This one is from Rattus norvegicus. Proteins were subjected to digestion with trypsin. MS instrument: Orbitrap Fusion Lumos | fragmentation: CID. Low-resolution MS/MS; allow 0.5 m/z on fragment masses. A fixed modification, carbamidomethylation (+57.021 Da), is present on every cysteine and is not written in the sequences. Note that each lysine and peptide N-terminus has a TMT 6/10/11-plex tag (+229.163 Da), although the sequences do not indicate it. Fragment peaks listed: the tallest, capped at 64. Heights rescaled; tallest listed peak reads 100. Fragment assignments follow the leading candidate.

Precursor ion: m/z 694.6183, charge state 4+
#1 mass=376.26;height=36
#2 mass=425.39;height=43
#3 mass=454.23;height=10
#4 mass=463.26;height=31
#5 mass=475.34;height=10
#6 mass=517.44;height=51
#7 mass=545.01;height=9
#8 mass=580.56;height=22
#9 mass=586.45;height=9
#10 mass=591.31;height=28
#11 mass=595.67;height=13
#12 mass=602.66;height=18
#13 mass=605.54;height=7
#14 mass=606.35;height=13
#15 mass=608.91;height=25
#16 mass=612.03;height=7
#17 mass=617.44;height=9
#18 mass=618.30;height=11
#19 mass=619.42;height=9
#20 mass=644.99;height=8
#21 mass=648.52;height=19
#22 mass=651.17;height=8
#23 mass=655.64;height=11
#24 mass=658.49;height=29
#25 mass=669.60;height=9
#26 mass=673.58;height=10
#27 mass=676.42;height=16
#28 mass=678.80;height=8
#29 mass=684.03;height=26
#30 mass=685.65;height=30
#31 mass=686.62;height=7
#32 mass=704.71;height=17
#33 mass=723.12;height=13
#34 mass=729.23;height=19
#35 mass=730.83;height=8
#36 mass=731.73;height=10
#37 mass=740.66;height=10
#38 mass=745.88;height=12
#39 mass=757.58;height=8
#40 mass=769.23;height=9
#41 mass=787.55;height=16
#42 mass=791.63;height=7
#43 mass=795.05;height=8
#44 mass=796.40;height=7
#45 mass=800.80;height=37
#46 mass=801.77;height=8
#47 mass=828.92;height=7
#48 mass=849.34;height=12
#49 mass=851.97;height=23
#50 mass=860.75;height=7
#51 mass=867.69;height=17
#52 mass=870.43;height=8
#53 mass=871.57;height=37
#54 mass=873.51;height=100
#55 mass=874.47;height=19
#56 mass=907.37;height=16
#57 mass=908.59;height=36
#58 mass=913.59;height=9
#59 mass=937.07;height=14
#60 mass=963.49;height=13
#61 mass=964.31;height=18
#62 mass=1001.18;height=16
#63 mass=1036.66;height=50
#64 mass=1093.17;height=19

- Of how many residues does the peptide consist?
  Its length is 21 residues.

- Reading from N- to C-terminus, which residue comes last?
  Lysine, written K.

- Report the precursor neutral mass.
  The neutral mass is 2774.444 Da, from (m/z − 1.00728) × 4.

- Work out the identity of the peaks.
  m/z 376.26: y1 +K
m/z 463.26: y2 +S
m/z 591.31: y3 +Q
m/z 730.83: y11^2+
m/z 545.01: b8^2+
m/z 608.91: b9^2+ +Q
m/z 658.49: b10^2+ +V
m/z 723.12: b11^2+ +E
m/z 787.55: b12^2+ +E
m/z 851.97: b13^2+ +E
m/z 908.59: b14^2+ +I
m/z 937.07: b15^2+ +G
m/z 1001.18: b16^2+ +Q
m/z 1036.66: b17^2+ +A
m/z 1093.17: b18^2+ +I
m/z 757.58: y5-H2O
m/z 907.37: b7-H2O

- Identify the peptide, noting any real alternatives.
  HIDTASAYQVEEEIGQAIQSK
Estimated probability: 99%
Close rivals: n/a